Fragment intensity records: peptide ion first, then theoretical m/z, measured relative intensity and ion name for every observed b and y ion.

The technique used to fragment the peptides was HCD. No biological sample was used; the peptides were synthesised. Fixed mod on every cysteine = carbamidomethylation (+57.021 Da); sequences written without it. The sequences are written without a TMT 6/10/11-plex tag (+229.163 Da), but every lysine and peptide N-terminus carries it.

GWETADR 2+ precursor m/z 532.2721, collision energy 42
175.119 100 y(1)
287.192 15 b(1)
290.146 4 y(2)
361.183 4 y(3)
462.231 13 y(4)
473.271 11 b(2)
591.273 3 y(5)
602.314 19 b(3)
703.361 9 b(4)
774.398 3 b(5)
777.353 2 y(6)
889.425 10 b(6)

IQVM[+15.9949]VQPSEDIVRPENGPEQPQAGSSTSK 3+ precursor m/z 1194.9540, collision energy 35
343.254 79 b(1)
376.276 30 y(1)
463.308 29 y(2)
471.313 100 b(2)
564.355 17 y(3)
570.381 57 b(3)
651.387 19 y(4)
717.417 24 b(4)
738.419 11 y(5)
795.441 35 y(6)
816.485 14 b(5)
866.478 32 y(7)
921.955 5 y(16)^2+
944.544 29 b(6)
994.537 8 y(8)
1000.006 6 y(17)^2+
1049.540 6 y(18)^2+
1091.589 79 y(9)
1106.082 49 y(19)^2+
1219.648 17 y(10)
1246.636 5 b(20)^2+
1271.633 5 y(22)^2+
1320.159 56 y(23)^2+
1348.691 5 y(11)
1372.698 8 b(10)
1384.188 6 y(24)^2+
1445.743 6 y(12)
1466.737 6 b(25)^2+
1502.765 13 y(13)
1616.808 8 y(14)
1620.804 3 y(28)^2+
1842.903 10 y(16)

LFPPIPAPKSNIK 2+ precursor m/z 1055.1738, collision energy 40
343.254 100 b(1)
376.276 21 y(1)
489.360 5 y(2)
490.323 70 b(2)
572.876 15 y(6)^2+
587.375 8 b(3)
603.403 6 y(3)
656.921 25 y(8)^2+
690.435 10 y(4)
761.990 3 y(10)^2+
797.512 7 b(5)
810.516 12 y(11)^2+
810.997 6 b(11)^2+
1144.745 47 y(6)
1215.782 6 y(7)
1312.835 44 y(8)
1522.972 4 y(10)
1620.025 7 y(11)
1620.988 3 b(11)

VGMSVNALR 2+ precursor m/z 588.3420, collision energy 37
175.119 100 y(1)
288.203 7 y(2)
329.239 34 b(1)
359.240 8 y(3)
386.260 15 b(2)
473.283 6 y(4)
517.301 25 b(3)
572.352 7 y(5)
604.333 63 b(4)
659.383 12 y(6)
703.401 45 b(5)
790.424 12 y(7)
817.444 70 b(6)
847.445 82 y(8)
888.481 54 b(7)

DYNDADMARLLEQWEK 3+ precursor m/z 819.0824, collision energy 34
345.197 30 b(1)
346.202 3 y(3)^2+
376.276 32 y(1)
505.318 17 y(2)
508.260 6 b(2)
622.303 6 b(3)
641.290 15 b(9)^2+
665.888 2 y(8)^2+
691.398 19 y(3)
697.832 5 b(10)^2+
701.406 3 y(9)^2+
737.330 52 b(4)
754.374 4 b(11)^2+
766.926 100 y(10)^2+
808.367 6 b(5)
824.440 4 y(11)^2+
859.958 56 y(12)^2+
882.925 6 b(13)^2+
917.472 3 y(13)^2+
923.394 52 b(6)
948.499 10 y(5)
974.493 4 y(14)^2+
975.964 3 b(14)^2+
1040.486 8 b(15)^2+
1054.435 4 b(7)
1056.025 14 y(15)^2+
1061.583 6 y(6)
1125.472 2 b(8)
1174.667 6 y(7)

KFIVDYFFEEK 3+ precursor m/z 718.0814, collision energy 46
294.218 24 b(1)^2+
367.752 41 b(2)^2+
376.276 29 y(1)
424.294 26 b(3)^2+
473.828 11 b(4)^2+
505.318 23 y(2)
531.342 100 b(5)^2+
587.428 20 b(1)
612.873 7 b(6)^2+
634.361 17 y(3)
686.407 2 b(7)^2+
734.497 11 b(2)
781.429 12 y(4)
847.581 7 b(3)
928.498 5 y(5)
946.649 3 b(4)
1061.676 15 b(5)
1091.561 2 y(6)
1206.588 1 y(7)
1224.739 1 b(6)

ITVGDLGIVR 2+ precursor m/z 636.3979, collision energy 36
175.119 30 y(1)
274.187 3 y(2)
343.254 23 b(1)
387.271 1 y(3)
444.302 16 b(2)
543.370 8 b(3)
557.377 100 y(5)
600.392 4 b(4)
672.404 3 y(6)
715.419 68 b(5)
729.425 12 y(7)
828.503 17 b(6)
885.524 51 b(7)
929.541 45 y(9)
998.608 18 b(8)
1097.677 8 b(9)

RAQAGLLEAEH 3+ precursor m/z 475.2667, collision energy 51
156.077 100 y(1)
193.639 4 b(1)^2+
229.158 1 b(2)^2+
285.119 2 y(2)
293.187 5 b(3)^2+
328.706 5 b(4)^2+
356.156 2 y(3)
357.216 37 b(5)^2+
386.271 5 b(1)
413.758 20 b(6)^2+
457.308 10 b(2)
470.301 6 b(7)^2+
534.822 2 b(8)^2+
585.367 3 b(3)
656.404 3 b(4)
713.426 22 b(5)
826.510 12 b(6)
939.594 2 b(7)

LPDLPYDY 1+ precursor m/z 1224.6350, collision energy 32
297.108 1 y(2)
343.254 43 b(1)
440.307 2 b(2)
460.171 2 y(3)
555.334 100 b(3)
557.224 25 y(4)
668.418 32 b(4)
670.308 4 y(5)
765.471 3 b(5)
882.388 9 y(7)
928.534 3 b(6)
1043.561 17 b(7)

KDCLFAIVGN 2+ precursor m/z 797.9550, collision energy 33
133.061 4 y(1)
190.082 5 y(2)
289.151 4 y(3)
561.823 31 b(5)^2+
587.428 1 b(1)
597.341 100 b(6)^2+
653.883 54 b(7)^2+
702.455 2 b(2)
703.418 14 b(8)^2+
731.928 5 b(9)^2+
975.570 1 b(4)
1122.638 2 b(5)
1193.675 4 b(6)
1306.759 2 b(7)

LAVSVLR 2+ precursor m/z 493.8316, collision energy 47
175.119 100 y(1)
288.203 10 y(2)
343.254 38 b(1)
387.271 3 y(3)
414.291 61 b(2)
474.303 7 y(4)
513.360 50 b(3)
573.372 5 y(5)
600.392 61 b(4)
644.409 12 y(6)
699.460 4 b(5)

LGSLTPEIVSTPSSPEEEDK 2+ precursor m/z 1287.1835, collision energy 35
343.254 20 b(1)
376.276 63 y(1)
400.276 10 b(2)
487.308 29 b(3)
491.303 15 y(2)
600.392 47 b(4)
620.345 12 y(3)
701.440 100 b(5)
749.388 13 y(4)
927.535 36 b(7)
975.483 44 y(6)
1040.619 35 b(8)
1062.515 14 y(7)
1139.687 31 b(9)
1149.547 7 y(8)
1226.719 17 b(10)
1246.600 99 y(9)
1327.767 17 b(11)
1347.648 20 y(10)
1434.680 42 y(11)
1511.852 3 b(13)
1533.748 20 y(12)
1598.884 4 b(14)
1646.832 8 y(13)
1872.928 26 y(15)